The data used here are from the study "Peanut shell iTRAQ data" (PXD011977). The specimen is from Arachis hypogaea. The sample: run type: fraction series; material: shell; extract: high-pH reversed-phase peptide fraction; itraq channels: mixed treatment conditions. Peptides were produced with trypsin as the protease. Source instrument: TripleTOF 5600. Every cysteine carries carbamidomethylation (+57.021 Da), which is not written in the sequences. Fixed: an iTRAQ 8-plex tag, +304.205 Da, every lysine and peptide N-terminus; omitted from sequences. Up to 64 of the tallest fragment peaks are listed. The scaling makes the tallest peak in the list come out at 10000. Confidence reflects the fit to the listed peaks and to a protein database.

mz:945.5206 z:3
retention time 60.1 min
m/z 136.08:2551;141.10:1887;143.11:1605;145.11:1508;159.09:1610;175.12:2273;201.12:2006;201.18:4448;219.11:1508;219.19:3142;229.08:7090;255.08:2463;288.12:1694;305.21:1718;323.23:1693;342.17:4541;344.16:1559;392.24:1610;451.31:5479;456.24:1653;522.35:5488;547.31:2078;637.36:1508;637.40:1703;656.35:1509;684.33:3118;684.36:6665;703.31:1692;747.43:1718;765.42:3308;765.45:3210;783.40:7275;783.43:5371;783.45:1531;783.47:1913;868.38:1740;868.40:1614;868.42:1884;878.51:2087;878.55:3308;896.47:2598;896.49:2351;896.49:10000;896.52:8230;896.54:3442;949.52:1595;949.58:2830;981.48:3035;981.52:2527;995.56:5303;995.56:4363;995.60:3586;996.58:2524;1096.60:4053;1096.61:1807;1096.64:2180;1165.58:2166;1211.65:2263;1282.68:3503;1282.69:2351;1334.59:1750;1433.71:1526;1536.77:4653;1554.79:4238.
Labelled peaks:
451.31	y1
522.35	y2
765.45	y4
878.51	y5
949.58	y6
1096.64	y7
392.24	b1
684.36	b3
783.43	b4
896.49	b5
995.56	b6
1096.61	b7
1211.65	b8
1282.68	b9
1554.79	b12
747.43	y4-H2O
765.42	b4-H2O
1536.77	b12-H2O
656.35	a3
344.16	internal-AANS
136.08	immonium Y
305.21	whole tag
Peptide matches: {"SYEVLVTDAANSLAFALQDAK": 0.99}
Mods: only the fixed ones; Elemental formula: C113[13C]14H204N30[15N]2O40; Calculated mass: 2833.5323 Da; Share of listed intensity explained: 40%; Neutral mass: 2833.540 Da; Stretches of unproven order: Y2-E3, A10-S12, L13-A14, Q18-D19